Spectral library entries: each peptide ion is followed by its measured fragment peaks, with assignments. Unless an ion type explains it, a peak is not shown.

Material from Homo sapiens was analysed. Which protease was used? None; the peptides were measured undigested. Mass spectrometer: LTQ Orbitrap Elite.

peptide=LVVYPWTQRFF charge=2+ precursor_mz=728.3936
[
1244.6270=8.7% [y9 13C]
1243.6311=7.9% [y9]
1144.5593=34.1% [y8]
1143.6324=6.9% [b9]
981.4960=100.0% [y7]
884.4412=7.3% [y6]
758.4259=3.9% [b6]
698.3594=6.9% [y5]
671.8511=4.3% [y10^2+]
645.8546=24.7% [b10^2+]
622.3179=25.7% [y9^2+]
597.3149=7.5% [y4]
572.7836=34.3% [y8^2+]
572.3205=4.8% [b9^2+]
491.2513=17.3% [y7^2+]
475.2923=15.5% [b4]
469.2568=5.7% [y3]
447.2968=13.5% [a4]
312.2289=12.2% [b3]
]
Confidence: 0.99

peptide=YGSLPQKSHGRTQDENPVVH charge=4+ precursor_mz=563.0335
[
997.9898=10.1% [b18^2+]
899.9288=21.1% [b16^2+]
738.3539=8.2% [y13^2+]
696.0204=68.2% [y19^3+]
694.8381=7.8% [y12^2+]
677.0129=61.1% [y18^3+]
665.6636=12.4% [b18^3+]
648.0027=17.1% [y17^3+]
632.9733=21.1% [b17^3+ 13C]
632.6388=10.3% [b17^3+]
626.3096=8.3% [y11^2+]
610.3079=100.0% [y16^3+]
600.2882=18.8% [b16^3+]
519.5932=8.6% [b14^3+ 13C]
519.2586=8.0% [b14^3+]
451.2670=8.9% [y4]
308.1246=7.8% [b3]
290.1140=8.3% [b3-H2O]
]
Confidence: 0.99

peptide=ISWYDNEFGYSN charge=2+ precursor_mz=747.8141
[
1363.5696=31.5% [b11 13C]
1362.5677=28.8% [b11]
1275.5342=88.0% [b10]
1258.5103=27.0% [b10-NH3]
1108.4252=30.4% [y9]
1055.4501=41.4% [b8]
1039.4323=22.4% [b8-NH3 13C]
1038.4266=20.8% [b8-NH3]
945.3602=37.1% [y8]
908.3802=46.9% [b7]
738.8082=20.5% [p-H2O^2+]
587.2460=100.0% [y5]
550.2684=28.1% [b4]
440.1777=43.1% [y4]
]
Confidence: 0.99